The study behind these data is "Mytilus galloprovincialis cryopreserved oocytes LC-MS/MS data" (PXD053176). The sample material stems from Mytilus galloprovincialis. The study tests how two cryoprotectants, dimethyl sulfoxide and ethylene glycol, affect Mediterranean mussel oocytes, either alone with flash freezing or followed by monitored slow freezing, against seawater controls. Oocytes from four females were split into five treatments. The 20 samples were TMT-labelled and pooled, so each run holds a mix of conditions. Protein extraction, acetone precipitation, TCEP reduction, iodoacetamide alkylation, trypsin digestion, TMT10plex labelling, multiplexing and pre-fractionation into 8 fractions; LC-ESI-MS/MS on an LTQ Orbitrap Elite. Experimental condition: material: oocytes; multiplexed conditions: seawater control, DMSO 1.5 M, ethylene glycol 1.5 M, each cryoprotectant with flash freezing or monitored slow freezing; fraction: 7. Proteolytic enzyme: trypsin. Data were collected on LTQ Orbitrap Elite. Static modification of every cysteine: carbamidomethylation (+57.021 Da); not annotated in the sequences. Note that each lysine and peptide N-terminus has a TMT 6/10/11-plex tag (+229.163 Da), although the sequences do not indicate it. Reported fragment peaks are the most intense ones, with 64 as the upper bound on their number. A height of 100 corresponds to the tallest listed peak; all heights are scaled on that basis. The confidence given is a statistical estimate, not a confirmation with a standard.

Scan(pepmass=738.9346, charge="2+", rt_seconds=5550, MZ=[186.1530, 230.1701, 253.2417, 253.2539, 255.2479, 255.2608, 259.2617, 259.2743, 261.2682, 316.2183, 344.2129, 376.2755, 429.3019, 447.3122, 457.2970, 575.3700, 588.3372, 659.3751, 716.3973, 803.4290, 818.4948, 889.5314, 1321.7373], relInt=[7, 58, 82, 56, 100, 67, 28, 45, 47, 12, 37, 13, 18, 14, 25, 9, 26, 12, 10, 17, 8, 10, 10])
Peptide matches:
#1 NLMAGSVQAK, confident
Formula: C58[13C]8H115N15[15N]2O18S
Monoisotopic mass: 1475.8536 Da
Error: +0.7 ppm
Backbone bonds with an ion: 9 of 9
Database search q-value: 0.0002
Matched peaks:
* 376.2755 = y1
* 447.3122 = y2
* 575.3700 = y3
* 818.4948 = y6
* 889.5314 = y7
* 344.2129 = b1
* 457.2970 = b2
* 588.3372 = b3
* 659.3751 = b4
* 716.3973 = b5
* 803.4290 = b6
* 316.2183 = a1
* 429.3019 = a2
* 230.1701 = whole tag